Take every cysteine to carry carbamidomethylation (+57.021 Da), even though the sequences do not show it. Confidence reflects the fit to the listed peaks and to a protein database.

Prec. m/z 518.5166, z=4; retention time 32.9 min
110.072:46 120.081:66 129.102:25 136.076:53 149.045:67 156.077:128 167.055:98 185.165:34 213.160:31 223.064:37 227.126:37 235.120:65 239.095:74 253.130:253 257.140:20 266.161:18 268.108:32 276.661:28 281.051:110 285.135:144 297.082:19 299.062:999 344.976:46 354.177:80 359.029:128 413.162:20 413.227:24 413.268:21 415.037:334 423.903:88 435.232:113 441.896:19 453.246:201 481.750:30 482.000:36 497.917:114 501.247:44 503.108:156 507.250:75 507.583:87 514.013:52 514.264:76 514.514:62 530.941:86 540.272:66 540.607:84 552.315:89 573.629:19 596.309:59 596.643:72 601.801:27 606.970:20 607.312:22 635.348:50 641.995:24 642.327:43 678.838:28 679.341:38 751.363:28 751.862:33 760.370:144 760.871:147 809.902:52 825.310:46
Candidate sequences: {"FHKPGENYKTPGYVVTPH": "confident, 99%"}
PTMs: none
Elemental formula: C97H139N25O26
Intensity explained: 49%
Bond coverage: 10 of 17
Organism: Homo sapiens
Residues whose order the peaks leave open: P4-T10, P11-G12
What each peak is: 156.077 is y1, 253.130 is y2, 354.177 is y3, 453.246 is y4, 227.126 is y4^2, 552.315 is y5, 276.661 is y5^2, 435.232 is y8^2, 596.309 is y16^3, 641.995 is y17^3, 481.750 is y17^4, 285.135 is b2, 413.227 is b3, 601.801 is b10^2, 678.838 is b12^2, 760.370 is b13^2, 507.250 is b13^3, 809.902 is b14^2, 540.272 is b14^3, 235.120 is y2-18, 751.363 is b13-18^2, 751.862 is b13-17^2, 257.140 is a2, 514.013 is p-18^4, 514.264 is p-17^4, 110.072 is imm. H, 120.081 is imm. F, 136.076 is imm. Y, 482.000 is y17^4 13C, 507.583 is b13^3 13C, 514.514 is p-17^4 13C, 540.607 is b14^3 13C, 596.643 is y16^3 13C, 642.327 is y17^3 13C, 679.341 is b12^2 13C, 760.871 is b13^2 13C

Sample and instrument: The sample originates from Homo sapiens. Fragmentation = HCD.